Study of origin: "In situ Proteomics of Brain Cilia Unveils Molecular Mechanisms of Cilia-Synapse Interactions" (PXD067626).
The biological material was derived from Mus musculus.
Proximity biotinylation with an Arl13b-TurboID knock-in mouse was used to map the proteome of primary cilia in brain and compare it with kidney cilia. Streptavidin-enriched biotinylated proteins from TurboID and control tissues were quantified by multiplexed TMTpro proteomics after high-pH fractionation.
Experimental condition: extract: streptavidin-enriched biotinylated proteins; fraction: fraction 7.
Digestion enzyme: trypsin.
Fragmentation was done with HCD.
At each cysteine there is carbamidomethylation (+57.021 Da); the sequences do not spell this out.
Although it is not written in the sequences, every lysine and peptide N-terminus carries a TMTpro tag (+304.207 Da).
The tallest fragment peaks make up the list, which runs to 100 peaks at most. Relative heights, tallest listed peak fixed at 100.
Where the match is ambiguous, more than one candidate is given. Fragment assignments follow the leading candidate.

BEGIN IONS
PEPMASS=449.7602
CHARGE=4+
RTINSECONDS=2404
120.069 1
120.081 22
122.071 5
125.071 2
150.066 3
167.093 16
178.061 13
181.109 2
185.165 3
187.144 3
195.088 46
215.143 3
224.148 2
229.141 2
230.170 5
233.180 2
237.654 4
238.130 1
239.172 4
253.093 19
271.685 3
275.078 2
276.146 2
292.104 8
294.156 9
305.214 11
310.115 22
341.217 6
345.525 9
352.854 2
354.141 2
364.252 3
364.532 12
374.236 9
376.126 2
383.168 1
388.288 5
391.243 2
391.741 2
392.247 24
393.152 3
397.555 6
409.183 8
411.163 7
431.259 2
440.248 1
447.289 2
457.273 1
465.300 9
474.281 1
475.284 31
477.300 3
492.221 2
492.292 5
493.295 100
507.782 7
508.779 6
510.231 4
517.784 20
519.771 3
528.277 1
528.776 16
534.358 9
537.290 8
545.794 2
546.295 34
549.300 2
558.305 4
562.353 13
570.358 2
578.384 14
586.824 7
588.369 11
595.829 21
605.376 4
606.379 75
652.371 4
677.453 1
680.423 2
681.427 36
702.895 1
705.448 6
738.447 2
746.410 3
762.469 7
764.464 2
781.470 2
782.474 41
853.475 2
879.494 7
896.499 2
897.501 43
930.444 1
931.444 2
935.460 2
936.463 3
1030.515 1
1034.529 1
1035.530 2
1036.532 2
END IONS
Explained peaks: y2 534.36; y3 681.43; y3++ 341.22; y4 782.47; y4++ 391.74; y5 897.50; y6++ 517.78; y6+++ 345.53; y7++ 546.30; y7+++ 364.53; y8++ 595.83; y8+++ 397.56; y9++ 652.37; y10++ 702.90; b1 392.25; b2 493.30; b3 606.38; b4 705.45; b5 762.47; b7++ 507.78; b8++ 558.31; y4-H2O 764.46; y5-H2O 879.49; y5-H2O++ 440.25; y6-H2O++ 508.78; y7-H2O++ 537.29; y8-H2O++ 586.82; b2-H2O 475.28; b3-H2O 588.37; b8-H2O++ 549.30; a1 364.25; a2 465.30; a3 578.38; a4 677.45; int. GH-CO 167.09; int. GH 195.09; int. HD 253.09; int. VGH 294.16; int. GHD 310.12; int. HDT 354.14; int. VGHD 409.18; int. GHDT 411.16; Imm-F 120.08; intact tag 305.21
Possible sequences:
  STLVGHDTFT[-18.0106]K 90%
Chemical formula: C69[13C]14H132N16[15N]4O23
Theoretical neutral mass: 1795.0125 Da
Share of listed intensity explained: 80%
Bonds covered: 9 of 10
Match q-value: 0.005
Protein: Streptavidin (P22629)
Protein positions: 146-156
Observed mass: 1795.012 Da
Residues the ladder does not order: T10-K11